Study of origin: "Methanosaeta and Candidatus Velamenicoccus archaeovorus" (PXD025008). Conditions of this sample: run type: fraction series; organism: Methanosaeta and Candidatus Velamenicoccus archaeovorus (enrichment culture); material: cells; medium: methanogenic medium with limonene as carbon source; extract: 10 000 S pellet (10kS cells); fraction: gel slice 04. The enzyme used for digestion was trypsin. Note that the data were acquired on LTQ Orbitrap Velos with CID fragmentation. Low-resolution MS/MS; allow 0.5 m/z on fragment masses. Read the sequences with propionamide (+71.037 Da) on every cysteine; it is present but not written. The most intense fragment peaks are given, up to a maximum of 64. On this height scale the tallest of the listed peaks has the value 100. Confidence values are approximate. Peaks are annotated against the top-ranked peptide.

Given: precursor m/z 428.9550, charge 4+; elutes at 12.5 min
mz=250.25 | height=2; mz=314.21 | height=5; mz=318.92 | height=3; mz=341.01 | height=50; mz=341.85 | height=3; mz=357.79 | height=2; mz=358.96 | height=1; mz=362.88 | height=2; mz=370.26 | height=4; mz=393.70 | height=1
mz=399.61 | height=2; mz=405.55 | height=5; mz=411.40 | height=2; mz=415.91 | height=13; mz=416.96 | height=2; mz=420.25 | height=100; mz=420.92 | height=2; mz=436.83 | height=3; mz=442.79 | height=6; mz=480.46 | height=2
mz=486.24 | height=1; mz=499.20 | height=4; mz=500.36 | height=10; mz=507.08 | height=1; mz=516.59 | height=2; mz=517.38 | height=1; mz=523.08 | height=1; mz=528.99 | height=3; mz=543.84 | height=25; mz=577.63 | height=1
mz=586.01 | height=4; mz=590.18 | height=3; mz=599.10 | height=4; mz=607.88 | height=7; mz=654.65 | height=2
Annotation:
y8++	500.36
y9++	543.84
y10++	607.88
b3	370.26
b4	499.20
Sequences that fit:
1. KQIEQSDSDYDKEK - 0.99
Modified residues: none | Chemical formula: C71H113N19O30 | Precursor error: +0.5 ppm | Share of listed intensity explained: 18% | Backbone bonds with an ion: 4 of 13 | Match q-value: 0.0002